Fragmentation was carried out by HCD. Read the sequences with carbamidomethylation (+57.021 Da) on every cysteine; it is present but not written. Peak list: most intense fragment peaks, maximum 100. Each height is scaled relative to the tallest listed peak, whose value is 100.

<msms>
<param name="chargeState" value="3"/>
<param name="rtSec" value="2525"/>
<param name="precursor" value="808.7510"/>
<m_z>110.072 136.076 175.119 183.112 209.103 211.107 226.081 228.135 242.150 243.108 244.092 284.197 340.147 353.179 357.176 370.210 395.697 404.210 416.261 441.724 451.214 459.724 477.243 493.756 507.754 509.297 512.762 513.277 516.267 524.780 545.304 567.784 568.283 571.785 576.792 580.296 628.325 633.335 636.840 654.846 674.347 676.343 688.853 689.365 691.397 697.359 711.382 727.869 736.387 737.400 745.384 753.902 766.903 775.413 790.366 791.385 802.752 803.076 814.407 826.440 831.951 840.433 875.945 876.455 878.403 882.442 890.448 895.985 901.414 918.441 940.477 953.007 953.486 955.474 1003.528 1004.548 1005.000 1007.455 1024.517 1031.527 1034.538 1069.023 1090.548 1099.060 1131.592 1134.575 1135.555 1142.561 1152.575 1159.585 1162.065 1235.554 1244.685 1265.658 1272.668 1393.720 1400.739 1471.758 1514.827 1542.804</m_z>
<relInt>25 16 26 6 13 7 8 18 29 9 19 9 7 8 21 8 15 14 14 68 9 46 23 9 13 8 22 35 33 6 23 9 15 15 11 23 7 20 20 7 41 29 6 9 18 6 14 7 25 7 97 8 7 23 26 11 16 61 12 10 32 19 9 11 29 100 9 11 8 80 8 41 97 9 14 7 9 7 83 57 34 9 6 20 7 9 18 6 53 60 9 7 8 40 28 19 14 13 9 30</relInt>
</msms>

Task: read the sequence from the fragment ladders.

Neutral precursor mass: 2423.231 Da, from m/z 808.7510 at charge 3+.

The y-ion series, read from the C-terminus, with a start of 19.018 (water plus a proton):
y1 175.119: +156.101 = R
y3 416.261: +241.142 = a gap that fits L/I + Q (order open)
y4 545.304: +129.043 = E
y5 674.347: +129.043 = a gap consistent with E
y6 745.384: +71.037 = A
y7 882.442: +137.058 = H
y8 953.486: +71.044 = A
y9 1024.517: +71.031 = A
y10 1152.575: +128.058 = Q
y11 1265.658: +113.083 = L/I
y12 1393.720: +128.062 = Q
End of the y ladder to MH+: 1030.52 = a stretch of undetermined residues

Starting from a proton (1.007), the b series reads from the N-terminus:
b? 513.277: +512.270 = a stretch of undetermined residues
b? 676.343: +163.066 = Y
b? 918.441: +242.098 = a gap that fits N + Q (order open)
b? 1031.527: +113.086 = L/I
b? 1159.585: +128.058 = Q
b? 1272.668: +113.083 = L/I
b? 1400.739: +128.071 = Q
b? 1471.758: +71.019 = A
b? 1542.804: +71.046 = A

So far the sequence reads <512.270>Y<242.098>LQLQAAHA<129.043>E<241.142>R, with masses in place of the unread parts. Any L could be I.

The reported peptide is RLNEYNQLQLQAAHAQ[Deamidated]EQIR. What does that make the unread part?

- RLNE: calculated 512.271, observed 512.270
- NQ: calculated 242.102, observed 242.098
- Q[Deamidated]: calculated 129.043, observed 129.043
- QI: calculated 241.143, observed 241.142
The whole peptide comes to 2423.231 Da, against 2423.231 measured.

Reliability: 99%
Peak labels: 110.07 [imm(H)], 136.08 [imm(Y)], 175.12 [y1], 209.10 [int AH], 226.08 [int NE-H2O], 228.14 [int LN], 242.15 [int QL], 243.11 [int NQ], 244.09 [int NE], 357.18 [int LNE], 370.21 [int QLQ], 395.70 [b6++], 416.26 [y3], 441.72 [y7++], 451.21 [b7-NH3++], 459.72 [b7++], 477.24 [y8++], 507.75 [b8-NH3++], 512.76 [y9++], 513.28 [b4], 516.27 [b8++], 545.30 [y4], 567.78 [y10-H2O++], 568.28 [y10-NH3++], 571.79 [b9-NH3++], 576.79 [y10++], 580.30 [b9++], 628.33 [b10-NH3++], 633.34 [y11++], 636.84 [b10++], 674.35 [y5], 676.34 [b5], 688.85 [y12-NH3++], 697.36 [y12++], 727.87 [b12-NH3++], 736.39 [b12++], 745.38 [y6], 753.90 [y13++], 802.75 [precursor-H2O+++], 803.08 [precursor-NH3+++], 840.43 [b14++], 875.95 [b15++], 882.44 [y7], 890.45 [a7], 901.41 [b7-NH3], 918.44 [b7], 940.48 [b16++], 953.49 [y8], 1003.53 [a8], 1005.00 [b17++], 1024.52 [y9], 1031.53 [b8], 1069.02 [b18++], 1131.59 [a9], 1134.58 [y19++], 1135.56 [y10-NH3], 1142.56 [b9-NH3], 1152.58 [y10], 1159.59 [b9], 1265.66 [y11], 1272.67 [b10], 1393.72 [y12], 1400.74 [b11], 1471.76 [b12], 1542.80 [b13]